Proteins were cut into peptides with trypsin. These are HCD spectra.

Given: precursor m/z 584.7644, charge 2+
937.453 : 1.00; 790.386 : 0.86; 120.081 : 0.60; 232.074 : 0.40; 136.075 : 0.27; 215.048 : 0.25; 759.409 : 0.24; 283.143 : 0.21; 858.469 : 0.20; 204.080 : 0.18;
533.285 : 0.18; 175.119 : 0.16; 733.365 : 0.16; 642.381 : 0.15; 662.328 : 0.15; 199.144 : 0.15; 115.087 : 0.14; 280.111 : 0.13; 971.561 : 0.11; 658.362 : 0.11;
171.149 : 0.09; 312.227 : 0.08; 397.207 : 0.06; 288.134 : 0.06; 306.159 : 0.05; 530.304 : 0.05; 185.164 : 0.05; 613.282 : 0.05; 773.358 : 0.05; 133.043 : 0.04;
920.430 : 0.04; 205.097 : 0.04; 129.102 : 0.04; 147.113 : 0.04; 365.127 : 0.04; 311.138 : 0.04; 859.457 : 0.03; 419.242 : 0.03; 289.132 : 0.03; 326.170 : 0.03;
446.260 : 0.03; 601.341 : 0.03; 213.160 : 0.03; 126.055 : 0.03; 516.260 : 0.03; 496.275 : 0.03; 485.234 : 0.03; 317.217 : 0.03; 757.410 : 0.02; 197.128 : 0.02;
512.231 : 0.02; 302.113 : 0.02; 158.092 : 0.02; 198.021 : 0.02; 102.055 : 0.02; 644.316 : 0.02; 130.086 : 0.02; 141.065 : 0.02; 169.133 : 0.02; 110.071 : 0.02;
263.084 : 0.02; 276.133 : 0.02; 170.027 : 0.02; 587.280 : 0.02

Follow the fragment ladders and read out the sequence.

Precursor m/z = 584.7644, charge = 2+, neutral mass = 1167.514 Da.

We read the y series from the C-terminus, starting from water plus a proton (19.018):
y1 175.119: +156.101 = R
y2 306.159: +131.040 = M
y3 419.242: +113.083 = L/I
y4 533.285: +114.043 = N
y5 662.328: +129.043 = E
y6 733.365: +71.037 = A
y7 790.386: +57.021 = G
y8 937.453: +147.067 = F
Step from the final y ion to the whole peptide (MH+): 231.07 = a mass that would fit A + C(+57.02)

Together the steps give <gap 231.07>FGAENLMR, with each open stretch written as its mass. Read L as L or I.

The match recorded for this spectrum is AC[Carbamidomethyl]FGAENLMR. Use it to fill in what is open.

The gap of 231.07 is AC[Carbamidomethyl], calculated 231.068.
Calculated mass 1167.516 Da; observed 1167.514 Da.

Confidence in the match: 0.99
Peak labels: 175.119 y1 | 306.159 y2 | 419.242 y3 | 533.285 y4 | 662.328 y5 | 733.365 y6 | 790.386 y7 | 937.453 y8 | 232.074 b2 | 158.092 y1-NH3 | 289.132 y2-NH3 | 516.260 y4-NH3 | 644.316 y5-H2O | 773.358 y7-NH3 | 920.430 y8-NH3 | 204.080 a2 | 205.097 int(FG) | 276.133 int(FGA) | 365.127 int(C[Carbamidomethyl]FG) | 102.055 immonium E | 120.081 immonium F | 133.043 immonium C(cam)